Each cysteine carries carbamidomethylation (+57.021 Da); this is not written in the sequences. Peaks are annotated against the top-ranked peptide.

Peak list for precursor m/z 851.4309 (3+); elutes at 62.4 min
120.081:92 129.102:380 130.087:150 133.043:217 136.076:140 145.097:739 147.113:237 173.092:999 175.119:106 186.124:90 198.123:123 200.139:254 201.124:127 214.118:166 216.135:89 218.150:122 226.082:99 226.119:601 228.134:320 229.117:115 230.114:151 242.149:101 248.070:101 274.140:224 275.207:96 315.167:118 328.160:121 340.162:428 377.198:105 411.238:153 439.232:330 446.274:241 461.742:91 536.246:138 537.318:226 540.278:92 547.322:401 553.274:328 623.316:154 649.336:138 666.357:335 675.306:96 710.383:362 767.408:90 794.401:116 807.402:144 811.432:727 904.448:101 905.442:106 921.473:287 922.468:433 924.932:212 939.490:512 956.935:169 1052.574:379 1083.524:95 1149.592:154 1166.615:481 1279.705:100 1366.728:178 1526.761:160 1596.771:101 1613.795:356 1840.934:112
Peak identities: y1-H2O = 129.102 | y1-NH3 = 130.087 | imm(C(cam)) = 133.043 | imm(Y) = 136.076 | a2 = 145.097 | y1 = 147.113 | b2 = 173.092 | NV-CO internal = 186.124 | PQ-CO internal = 198.123 | NI-CO internal = 200.139 | IS internal = 201.124 | NV internal = 214.118 | PQ internal = 226.119 | NI internal = 228.134 | QT internal = 230.114 | LQ internal = 242.149 | SC internal = 248.070 | b3 = 274.140 | y2 = 275.207 | NIS internal = 315.167 | NVN internal = 328.160 | PQN internal = 340.162 | PQNV internal = 439.232 | y4 = 446.274 | y5 = 547.322 | PQNVN internal = 553.274 | PQNVNI internal = 666.357 | y6 = 710.383 | y7-NH3 = 794.401 | y14^2 = 807.402 | y7 = 811.432 | b9-H2O = 921.473 | b9-NH3 = 922.468 | b9 = 939.490 | y9 = 1052.574 | y10-NH3 = 1149.592 | y10 = 1166.615 | y11 = 1279.705 | y12 = 1366.728 | y13 = 1526.761 | b15-NH3 = 1596.771 | b15 = 1613.795 | y16 = 1840.934
Plausible peptides:
1. TATPQNVNISCSLNLQTYTGNKK [confident]
Mods: only the fixed ones
Molecular formula: C107H178N32O38S
Calculated mass: 2551.2701 Da
Mass error: +0.3 ppm
Explained intensity: 82%
Source protein: Protein-glutamine gamma-glutamyltransferase 4 (Tgm4, Q8BZH1)
Residues: 484-506
Organism: Mus musculus
Observed mass: 2551.271 Da

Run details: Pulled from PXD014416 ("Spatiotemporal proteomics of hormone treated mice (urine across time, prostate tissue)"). Sample species: Mus musculus. Digestion: trypsin. Instrument = Q Exactive; fragmentation = HCD.